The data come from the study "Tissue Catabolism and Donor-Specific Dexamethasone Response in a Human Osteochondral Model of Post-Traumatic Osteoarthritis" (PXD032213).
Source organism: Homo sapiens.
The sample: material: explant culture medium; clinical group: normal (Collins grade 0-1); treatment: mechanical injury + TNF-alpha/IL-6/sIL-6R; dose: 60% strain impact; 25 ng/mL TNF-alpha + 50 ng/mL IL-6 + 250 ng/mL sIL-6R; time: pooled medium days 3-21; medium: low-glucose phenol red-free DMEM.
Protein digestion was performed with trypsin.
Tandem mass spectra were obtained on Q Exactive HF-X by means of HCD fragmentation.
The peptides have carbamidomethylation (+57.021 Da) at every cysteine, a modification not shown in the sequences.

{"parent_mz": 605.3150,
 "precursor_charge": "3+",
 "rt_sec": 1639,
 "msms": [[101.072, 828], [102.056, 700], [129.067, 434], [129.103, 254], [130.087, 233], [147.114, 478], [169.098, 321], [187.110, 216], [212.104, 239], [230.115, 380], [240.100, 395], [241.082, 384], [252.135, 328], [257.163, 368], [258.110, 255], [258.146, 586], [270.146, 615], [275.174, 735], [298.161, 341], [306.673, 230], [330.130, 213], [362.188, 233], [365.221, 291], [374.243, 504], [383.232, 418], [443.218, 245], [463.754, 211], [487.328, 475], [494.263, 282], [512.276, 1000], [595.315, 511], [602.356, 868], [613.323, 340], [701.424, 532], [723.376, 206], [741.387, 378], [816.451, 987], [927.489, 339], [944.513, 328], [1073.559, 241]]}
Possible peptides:
- PATLETQEQDVDLVQK, 99%
Calculated mass: 1812.9105 Da; Precursor error: +7.0 ppm; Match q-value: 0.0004; From protein: Interstitial collagenase (MMP1, P03956); Protein positions: 21-36; Order not shown by the fragments: P1-A2
Explained peaks: 512.28 [b5]; 816.45 [y7]; 602.36 [y5]; 101.07 [immonium Q]; 275.17 [y2]; 102.06 [immonium E]; 270.15 [b3]; 258.15 [y2-NH3]; 701.42 [y6]; 595.32 [b6-H2O]; 374.24 [y3]; 147.11 [y1]; 487.33 [y4]; 383.23 [b4]; 240.10 [QE-H2O internal]; 230.12 [TQ internal]; 741.39 [b7]; 257.16 [y2-H2O]; 613.32 [b6]; 927.49 [y8-NH3]; 252.14 [b3-H2O]; 944.51 [y8]; 169.10 [b2]; 365.22 [b4-H2O]; 494.26 [b5-H2O]; 258.11 [QE internal]; 129.10 [y1-H2O]; 443.22 [DVDL internal]; 1073.56 [y9]; 212.10 [TQ-H2O internal]; 130.09 [y1-NH3]; 330.13 [DVD internal]; 463.75 [y8-H2O^2]; 723.38 [b7-H2O]